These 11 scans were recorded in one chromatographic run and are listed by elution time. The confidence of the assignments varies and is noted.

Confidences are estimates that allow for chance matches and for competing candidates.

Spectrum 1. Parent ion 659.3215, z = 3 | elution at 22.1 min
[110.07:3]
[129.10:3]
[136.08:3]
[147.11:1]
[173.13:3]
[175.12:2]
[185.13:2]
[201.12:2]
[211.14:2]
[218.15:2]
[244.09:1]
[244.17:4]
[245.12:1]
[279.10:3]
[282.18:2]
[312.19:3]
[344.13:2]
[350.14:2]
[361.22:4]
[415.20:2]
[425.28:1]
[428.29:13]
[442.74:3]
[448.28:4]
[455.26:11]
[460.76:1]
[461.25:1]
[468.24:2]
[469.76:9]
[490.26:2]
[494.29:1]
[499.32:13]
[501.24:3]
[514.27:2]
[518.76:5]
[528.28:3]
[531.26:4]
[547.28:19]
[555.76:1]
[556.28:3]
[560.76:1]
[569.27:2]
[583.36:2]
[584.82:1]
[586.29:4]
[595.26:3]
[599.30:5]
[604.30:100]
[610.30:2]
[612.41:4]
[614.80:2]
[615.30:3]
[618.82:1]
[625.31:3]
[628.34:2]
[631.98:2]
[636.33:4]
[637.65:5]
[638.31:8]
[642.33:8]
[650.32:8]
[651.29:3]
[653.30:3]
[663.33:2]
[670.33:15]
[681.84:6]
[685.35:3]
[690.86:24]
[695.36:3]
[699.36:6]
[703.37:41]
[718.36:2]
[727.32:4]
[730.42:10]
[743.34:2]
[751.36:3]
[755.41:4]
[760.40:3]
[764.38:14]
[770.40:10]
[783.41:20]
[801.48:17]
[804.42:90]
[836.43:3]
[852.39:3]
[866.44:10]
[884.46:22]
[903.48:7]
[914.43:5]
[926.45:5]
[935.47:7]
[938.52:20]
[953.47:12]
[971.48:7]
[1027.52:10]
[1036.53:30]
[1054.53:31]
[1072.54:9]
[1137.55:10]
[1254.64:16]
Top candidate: DGM[Oxidation]KFPDMVHAFKPNPK with an M+1 precursor 90%
Observed mass: 1974.943 Da (M+1 peak)
Fragment assignments:
110.07	H immonium
129.10	y1-18
147.11	y1
244.17	y2
455.26	y4
461.25	y8-17^2
469.76	y8^2
531.26	b5-64
583.36	y5
584.82	y10^2
595.26	b5
642.33	y11^2
690.86	y12^2
730.42	y6
764.38	y13^2
938.52	y8

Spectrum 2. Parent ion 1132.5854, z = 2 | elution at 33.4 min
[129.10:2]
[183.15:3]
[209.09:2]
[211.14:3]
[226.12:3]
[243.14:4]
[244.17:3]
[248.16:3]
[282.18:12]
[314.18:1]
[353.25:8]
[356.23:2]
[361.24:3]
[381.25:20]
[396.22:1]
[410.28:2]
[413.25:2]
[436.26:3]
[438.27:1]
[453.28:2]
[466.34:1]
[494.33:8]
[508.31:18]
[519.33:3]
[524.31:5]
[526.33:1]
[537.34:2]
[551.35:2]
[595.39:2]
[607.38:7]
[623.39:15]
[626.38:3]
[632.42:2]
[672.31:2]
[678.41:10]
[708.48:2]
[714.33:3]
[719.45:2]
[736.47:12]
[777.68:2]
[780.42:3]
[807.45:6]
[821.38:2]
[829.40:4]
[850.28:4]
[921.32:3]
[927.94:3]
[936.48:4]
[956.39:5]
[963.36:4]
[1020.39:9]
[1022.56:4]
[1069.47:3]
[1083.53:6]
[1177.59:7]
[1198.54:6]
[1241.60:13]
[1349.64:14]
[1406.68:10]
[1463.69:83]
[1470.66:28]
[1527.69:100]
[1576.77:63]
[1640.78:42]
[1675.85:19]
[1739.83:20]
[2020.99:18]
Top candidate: NKPIAVIGGGDSAM[Oxidation]EEAVFLTK with an M+1 precursor 99%
Observed mass: 2263.156 Da (M+1 peak)
Fragment assignments:
129.10	y1-18
183.15	int(PI-28)
211.14	int(PI)
226.12	b2-17
243.14	b2
248.16	y2
282.18	int(PIA)
361.24	y3
381.25	int(PIAV)
410.28	int(KPIA)
436.26	b4-17
453.28	b4
494.33	int(PIAVI)
508.31	y4
524.31	b5
551.35	int(PIAVIG)
595.39	a6
607.38	y5
623.39	b6
678.41	y6
719.45	b7-17
736.47	b7
807.45	y7
936.48	y8
1022.56	b11
1083.53	y9
1241.60	y11
1406.68	y14-64
1463.69	y15-64
1470.66	y14
1527.69	y15
1576.77	y16-64
1640.78	y16
1675.85	y17-64
1739.83	y17
2020.99	y20

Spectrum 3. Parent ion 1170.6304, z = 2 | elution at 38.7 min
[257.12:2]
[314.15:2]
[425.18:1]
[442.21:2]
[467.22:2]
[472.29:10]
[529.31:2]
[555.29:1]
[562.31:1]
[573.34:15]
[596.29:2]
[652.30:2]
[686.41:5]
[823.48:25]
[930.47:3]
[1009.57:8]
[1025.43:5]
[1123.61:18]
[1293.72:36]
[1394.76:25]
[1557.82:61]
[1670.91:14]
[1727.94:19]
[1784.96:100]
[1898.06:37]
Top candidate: GQQQLGGLYTGINSVHITPLSR with an M+1 precursor 99%
Observed mass: 2339.246 Da (M+1 peak)
Fragment assignments:
257.12	int(QQ)
314.15	b3
425.18	b4-17
442.21	b4
472.29	y4
555.29	b5
573.34	y5
652.30	b7-17
686.41	y6
823.48	y7
1009.57	y9
1123.61	y10
1293.72	y12
1394.76	y13
1557.82	y14
1670.91	y15
1727.94	y16
1784.96	y17
1898.06	y18

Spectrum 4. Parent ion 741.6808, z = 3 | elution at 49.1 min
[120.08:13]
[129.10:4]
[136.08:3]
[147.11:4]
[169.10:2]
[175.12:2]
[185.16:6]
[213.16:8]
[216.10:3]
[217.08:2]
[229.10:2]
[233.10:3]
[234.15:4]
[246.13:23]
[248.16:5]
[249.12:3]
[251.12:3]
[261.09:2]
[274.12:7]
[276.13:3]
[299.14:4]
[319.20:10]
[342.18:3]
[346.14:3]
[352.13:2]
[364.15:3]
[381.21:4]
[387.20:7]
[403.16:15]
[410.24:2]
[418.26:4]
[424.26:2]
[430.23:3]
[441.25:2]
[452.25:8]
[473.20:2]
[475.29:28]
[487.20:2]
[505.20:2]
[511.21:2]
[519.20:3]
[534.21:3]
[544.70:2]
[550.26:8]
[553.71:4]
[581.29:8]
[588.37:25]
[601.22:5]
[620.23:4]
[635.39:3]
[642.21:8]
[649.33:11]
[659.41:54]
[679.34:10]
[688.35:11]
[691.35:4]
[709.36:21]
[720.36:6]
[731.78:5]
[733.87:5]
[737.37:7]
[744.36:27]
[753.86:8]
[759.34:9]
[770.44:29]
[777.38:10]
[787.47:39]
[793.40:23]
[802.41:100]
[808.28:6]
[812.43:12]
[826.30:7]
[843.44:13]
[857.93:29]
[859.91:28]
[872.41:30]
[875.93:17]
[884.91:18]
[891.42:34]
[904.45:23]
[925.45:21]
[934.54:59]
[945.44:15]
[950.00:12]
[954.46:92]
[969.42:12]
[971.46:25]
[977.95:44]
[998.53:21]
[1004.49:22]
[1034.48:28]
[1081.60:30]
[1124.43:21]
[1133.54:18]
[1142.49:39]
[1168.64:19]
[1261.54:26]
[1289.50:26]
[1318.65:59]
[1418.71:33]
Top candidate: AGSTGMDPSQTSFFQALGVATK plus a sodium ion in place of a proton (+21.982 Da), site not determined 90%
Observed mass: 2222.021 Da
Fragment assignments:
120.08	F immonium
129.10	y1-18
147.11	y1
216.10	b3
248.16	y2
299.14	b4-18
319.20	y3
418.26	y4
475.29	y5
487.20	b6-18
588.37	y6
642.21	b7
659.41	y7
770.44	y8-17
787.47	y8
808.28	b9-18
826.30	b9
859.91	y16^2
925.45	y17^2
934.54	y9
945.44	y18-17^2
1004.49	y19^2
1081.60	y10
1124.43	b12-18
1168.64	y11
1289.50	b13

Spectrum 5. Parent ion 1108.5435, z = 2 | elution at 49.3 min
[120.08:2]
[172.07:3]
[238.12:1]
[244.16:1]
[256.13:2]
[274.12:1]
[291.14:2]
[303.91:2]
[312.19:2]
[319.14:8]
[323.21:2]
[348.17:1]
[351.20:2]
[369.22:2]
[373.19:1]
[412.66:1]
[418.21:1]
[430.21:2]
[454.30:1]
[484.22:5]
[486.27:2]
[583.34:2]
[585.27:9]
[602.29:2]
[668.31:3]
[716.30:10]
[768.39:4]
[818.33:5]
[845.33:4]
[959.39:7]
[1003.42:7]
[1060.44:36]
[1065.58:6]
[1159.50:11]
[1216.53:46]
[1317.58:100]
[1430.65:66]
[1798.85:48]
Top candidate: GNFVGPTIITGVTNEMTC[Propionamide]YK 75%
Observed mass: 2215.072 Da
Fragment assignments:
120.08	F immonium
172.07	b2
238.12	int(GPT-18)
256.13	int(GPT)
291.14	a3
312.19	int(PTI)
319.14	b3
418.21	b4
484.22	y3
583.34	int(PTIITG)
585.27	y4
716.30	y5
959.39	y7
1060.44	y8
1159.50	y9
1216.53	y10
1317.58	y11
1430.65	y12
1798.85	y16

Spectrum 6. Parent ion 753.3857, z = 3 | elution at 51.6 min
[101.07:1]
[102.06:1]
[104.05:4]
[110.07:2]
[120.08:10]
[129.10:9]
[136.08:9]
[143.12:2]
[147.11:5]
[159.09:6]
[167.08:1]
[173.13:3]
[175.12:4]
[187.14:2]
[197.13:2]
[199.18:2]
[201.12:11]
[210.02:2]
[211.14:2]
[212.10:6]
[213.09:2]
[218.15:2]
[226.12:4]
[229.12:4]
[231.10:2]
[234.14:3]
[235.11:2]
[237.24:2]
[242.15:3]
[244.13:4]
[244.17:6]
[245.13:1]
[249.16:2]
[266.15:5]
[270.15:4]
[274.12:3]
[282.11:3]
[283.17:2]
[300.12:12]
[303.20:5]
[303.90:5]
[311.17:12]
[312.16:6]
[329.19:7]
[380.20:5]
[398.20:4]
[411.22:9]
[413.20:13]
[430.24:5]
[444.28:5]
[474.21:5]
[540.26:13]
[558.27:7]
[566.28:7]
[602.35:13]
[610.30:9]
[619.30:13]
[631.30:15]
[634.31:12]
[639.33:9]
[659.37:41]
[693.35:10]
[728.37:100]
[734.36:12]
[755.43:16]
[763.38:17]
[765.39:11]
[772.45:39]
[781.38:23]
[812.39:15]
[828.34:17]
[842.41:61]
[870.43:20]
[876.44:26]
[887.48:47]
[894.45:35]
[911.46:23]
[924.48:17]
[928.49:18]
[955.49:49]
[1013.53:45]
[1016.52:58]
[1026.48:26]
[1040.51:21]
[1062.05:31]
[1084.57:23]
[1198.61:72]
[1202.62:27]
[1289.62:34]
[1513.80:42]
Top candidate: ETVVEVPNVSWEDIGGLEGVK with an M+2 precursor 95%
Observed mass: 2257.135 Da (M+2 peak)
Fragment assignments:
102.06	a1
129.10	y1-18
147.11	y1
159.09	W immonium
213.09	b2-18
231.10	b2
303.20	y3
311.17	int(VPN)
312.16	b3-18
398.20	int(PNVS)
411.22	b4-18
540.26	b5-18
558.27	b5
602.35	y6
639.33	b6-18
659.37	y7
755.43	y8-17
772.45	y8
887.48	y9
955.49	y18-17^2
1013.53	y19^2
1016.52	y10
1202.62	y11
1289.62	y12

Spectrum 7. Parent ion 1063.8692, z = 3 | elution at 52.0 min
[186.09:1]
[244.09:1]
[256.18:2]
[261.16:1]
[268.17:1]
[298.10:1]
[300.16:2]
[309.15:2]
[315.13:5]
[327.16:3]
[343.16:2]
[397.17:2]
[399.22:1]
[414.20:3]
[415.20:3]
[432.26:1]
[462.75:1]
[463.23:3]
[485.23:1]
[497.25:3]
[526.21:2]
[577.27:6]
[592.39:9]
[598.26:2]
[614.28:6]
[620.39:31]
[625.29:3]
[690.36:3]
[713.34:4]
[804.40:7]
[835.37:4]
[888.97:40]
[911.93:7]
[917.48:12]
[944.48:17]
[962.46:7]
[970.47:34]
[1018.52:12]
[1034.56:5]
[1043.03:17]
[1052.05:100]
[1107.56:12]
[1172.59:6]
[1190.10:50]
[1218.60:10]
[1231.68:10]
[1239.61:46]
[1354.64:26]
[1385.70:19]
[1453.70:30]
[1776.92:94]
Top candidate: RVPPAVPGIM[Oxidation]FLSGGQSEMEATLNLNAMNK with an M+1 precursor 75%; or RVPPAVP[Oxidation]GIMFLSGGQSEMEATLNLNAMNK with an M+1 precursor 5%; or RVPPAVPGIMFLSGGQSEM[Oxidation]EATLNLNAMNK with an M+1 precursor 5%
These differ only in where the modification sits.
Observed mass: 3188.586 Da (M+1 peak)
Fragment assignments (top candidate):
256.18	b2
261.16	y2
463.23	y4
577.27	y5
592.39	a6
620.39	b6
690.36	y6
804.40	y7
917.48	y8
1018.52	y9
1218.60	y11

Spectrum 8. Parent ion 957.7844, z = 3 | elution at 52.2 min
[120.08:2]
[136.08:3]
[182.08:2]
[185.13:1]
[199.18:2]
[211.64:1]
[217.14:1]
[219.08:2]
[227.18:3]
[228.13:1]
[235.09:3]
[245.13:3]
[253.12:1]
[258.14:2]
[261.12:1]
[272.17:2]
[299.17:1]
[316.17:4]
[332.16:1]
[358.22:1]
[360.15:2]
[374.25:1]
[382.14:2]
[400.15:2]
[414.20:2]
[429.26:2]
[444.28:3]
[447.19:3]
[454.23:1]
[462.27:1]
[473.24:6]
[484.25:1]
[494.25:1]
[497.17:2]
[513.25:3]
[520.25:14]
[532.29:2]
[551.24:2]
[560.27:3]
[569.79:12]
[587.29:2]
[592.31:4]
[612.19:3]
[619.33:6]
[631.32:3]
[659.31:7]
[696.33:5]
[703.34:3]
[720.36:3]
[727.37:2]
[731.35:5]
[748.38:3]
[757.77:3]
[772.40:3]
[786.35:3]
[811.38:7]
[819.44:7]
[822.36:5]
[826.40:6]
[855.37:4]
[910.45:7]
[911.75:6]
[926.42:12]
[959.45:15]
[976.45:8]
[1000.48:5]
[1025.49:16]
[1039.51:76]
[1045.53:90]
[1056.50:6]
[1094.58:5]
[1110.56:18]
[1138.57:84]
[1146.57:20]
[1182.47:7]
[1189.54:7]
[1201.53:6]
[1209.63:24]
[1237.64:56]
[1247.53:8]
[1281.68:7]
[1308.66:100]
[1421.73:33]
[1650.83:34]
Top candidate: IAEERPDVEVVAINDPFIDGEYM[Oxidation]AY 90%
Precursor mass error: -0.2 ppm | Observed mass: 2870.331 Da | Peptide ends: one end was not made by the enzyme
Fragment assignments:
120.08	F immonium
136.08	Y immonium
182.08	y1
185.13	b2
219.08	int(M[Oxidation]A)
228.13	int(IN)
245.13	int(PF)
253.12	y2
299.17	int(AIN)
360.15	int(DPF)
382.14	y3-18
400.15	y3
414.20	int(AIND)
473.24	int(DPFI)
497.17	int(GEYM[Oxidation])
520.25	b9^2
569.79	b10^2
619.33	b11^2
811.38	b7
910.45	b8
1039.51	b9
1138.57	b10
1146.57	b21-17^2
1237.64	b11
1308.66	b12
1650.83	b15

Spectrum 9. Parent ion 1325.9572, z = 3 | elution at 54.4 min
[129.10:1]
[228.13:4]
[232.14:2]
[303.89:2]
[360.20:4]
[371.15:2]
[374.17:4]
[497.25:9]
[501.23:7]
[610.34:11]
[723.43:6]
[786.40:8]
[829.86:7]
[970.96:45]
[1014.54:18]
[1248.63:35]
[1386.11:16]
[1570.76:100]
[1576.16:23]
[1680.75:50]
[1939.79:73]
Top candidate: GVAIDGTPLPFEAGEMDFGEPGTN[Deamidated]GQHSFYQLIHQGR with an M+2 precursor 85%
Observed mass: 3974.850 Da (M+2 peak)
Fragment assignments:
129.10	a2
228.13	b3
232.14	y2
360.20	y3
374.17	int(PFE)
497.25	y4
610.34	y5
723.43	y6
970.96	y17^2
1014.54	y8
1248.63	y10
1570.76	y13
1680.75	y30^2

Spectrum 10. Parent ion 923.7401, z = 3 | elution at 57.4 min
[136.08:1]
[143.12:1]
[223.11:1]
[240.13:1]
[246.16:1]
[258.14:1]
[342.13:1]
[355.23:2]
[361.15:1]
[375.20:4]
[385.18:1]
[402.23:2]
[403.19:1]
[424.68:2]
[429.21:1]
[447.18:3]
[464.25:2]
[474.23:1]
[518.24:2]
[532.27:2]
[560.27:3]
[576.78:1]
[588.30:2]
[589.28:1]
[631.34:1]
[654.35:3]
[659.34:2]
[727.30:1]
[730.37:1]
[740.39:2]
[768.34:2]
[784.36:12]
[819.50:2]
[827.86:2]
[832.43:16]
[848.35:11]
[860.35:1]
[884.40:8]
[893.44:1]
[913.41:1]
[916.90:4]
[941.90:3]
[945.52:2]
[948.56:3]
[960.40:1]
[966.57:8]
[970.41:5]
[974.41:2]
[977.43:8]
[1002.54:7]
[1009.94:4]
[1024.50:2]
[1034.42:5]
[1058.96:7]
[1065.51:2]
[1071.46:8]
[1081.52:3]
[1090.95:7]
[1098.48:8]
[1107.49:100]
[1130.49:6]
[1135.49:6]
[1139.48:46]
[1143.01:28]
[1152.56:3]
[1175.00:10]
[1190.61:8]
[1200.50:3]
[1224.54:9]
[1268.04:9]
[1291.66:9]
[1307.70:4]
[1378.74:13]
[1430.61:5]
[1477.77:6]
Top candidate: GLSYAPYADLVWFETGEPNM[Oxidation]DEAR, carrying a sodium ion in place of a proton (+21.982 Da) at an undetermined site 40%
Observed mass: 2768.198 Da
Fragment assignments:
136.08	Y immonium
143.12	a2
240.13	b3-18
246.16	y2
258.14	b3
375.20	y3
403.19	b4-18
424.68	y7^2
474.23	b5-18
784.36	y7-64
848.35	y7
960.40	b9
1034.42	y9
1058.96	y18-64^2
1071.46	y10-64
1090.95	y18^2
1107.49	y19-64^2
1130.49	y19-18^2
1139.48	y19^2
1143.01	y20-64^2
1175.00	y20^2
1200.50	y11-64

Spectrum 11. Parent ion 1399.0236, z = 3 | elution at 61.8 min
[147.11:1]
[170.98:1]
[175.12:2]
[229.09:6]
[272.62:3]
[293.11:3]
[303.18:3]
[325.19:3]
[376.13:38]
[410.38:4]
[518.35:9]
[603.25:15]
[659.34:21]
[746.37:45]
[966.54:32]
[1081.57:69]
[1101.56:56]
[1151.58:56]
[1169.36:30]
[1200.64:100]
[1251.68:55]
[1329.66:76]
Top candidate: NNM[Oxidation]INPQFQGDVLKPLNIEQLYDYEVQNLSGGELQR with an M+2 precursor 60%; or NNM[Oxidation]INPQFQGDVLKPLN[Deamidated]IEQLYDYEVQNLSGGELQR with an M+1 precursor 15%
Deamidation and a 13C precursor both add about 1 Da.
Observed mass: 4194.049 Da (M+2 peak)
Fragment assignments (top candidate):
175.12	y1
229.09	b2
293.11	int(YE)
303.18	y2
325.19	int(INP)
376.13	b3
603.25	b5
659.34	y6
746.37	y7
1101.56	y10
1200.64	y11
1329.66	y12

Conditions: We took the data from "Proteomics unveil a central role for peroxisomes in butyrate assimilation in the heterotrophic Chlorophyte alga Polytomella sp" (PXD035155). Source species: Polytomella sp. SAG 198.80. The study asks which metabolic pathways let the non-photosynthetic green alga Polytomella sp. assimilate butyrate, a volatile fatty acid found in dark fermentation effluents. Cells were grown on acetate or butyrate at 1 gC/L, sampled in exponential phase and compared by label-free quantitative proteomics, with three biological replicates per carbon source. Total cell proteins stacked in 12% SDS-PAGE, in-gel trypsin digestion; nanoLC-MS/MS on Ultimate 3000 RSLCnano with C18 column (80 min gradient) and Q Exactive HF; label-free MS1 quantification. Conditions of this sample: strain: SAG 198.80; material: cells; medium: HBP medium with butyrate (1 gC/L); time: exponential growth phase. Protease: trypsin. These spectra were measured on Q Exactive HF.